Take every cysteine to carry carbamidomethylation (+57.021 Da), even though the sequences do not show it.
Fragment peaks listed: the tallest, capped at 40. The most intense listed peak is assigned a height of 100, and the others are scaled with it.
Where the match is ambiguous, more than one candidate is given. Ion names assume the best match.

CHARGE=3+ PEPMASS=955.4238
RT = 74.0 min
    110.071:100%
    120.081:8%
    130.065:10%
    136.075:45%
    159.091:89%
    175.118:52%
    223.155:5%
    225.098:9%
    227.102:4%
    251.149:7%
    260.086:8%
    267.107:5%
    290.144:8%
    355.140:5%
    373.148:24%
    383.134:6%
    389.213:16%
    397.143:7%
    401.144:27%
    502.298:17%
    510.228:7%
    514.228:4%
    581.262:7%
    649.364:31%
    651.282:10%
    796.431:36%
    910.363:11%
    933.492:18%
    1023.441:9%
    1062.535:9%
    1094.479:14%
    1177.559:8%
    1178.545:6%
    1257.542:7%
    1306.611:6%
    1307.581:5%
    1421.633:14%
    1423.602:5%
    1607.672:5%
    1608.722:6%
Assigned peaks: 175.118 y1 +R; 290.144 y2 +D; 389.213 y3 +V; 502.298 y4 +I; 649.364 y5 +F; 796.431 y6 +F; 933.492 y7 +H; 1062.535 y8 +E; 1177.559 y9 +D; 1306.611 y10 +E; 1421.633 y11 +D; 401.144 b3 +(ac)-DGW; 514.228 b4 +L; 651.282 b5 +H; 910.363 b8 +SGD; 1023.441 b9 +I; 1094.479 b10 +A; 1257.542 b11 +Y; 383.134 b3-H2O; 373.148 a3; 223.155 int. LH-CO; 225.098 int. HS; 251.149 int. LH; 260.086 int. SGD; 267.107 int. EH; 397.143 int. HSGD; 110.071 H immonium; 120.081 F immonium; 136.075 Y immonium; 159.091 W immonium
Best candidate: (ac)-DGWLHSGDIAYWDEDEHFFIVDR
Posterior probability: 0.40
Close rivals: (ac)-DGWLHSGDLAYWDEDEHFFIVDR (0.40)
These differ only by I and L, which have the same mass.

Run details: Proteins were subjected to digestion with trypsin. The fragmentation method was HCD, and the measurements were made on Q Exactive.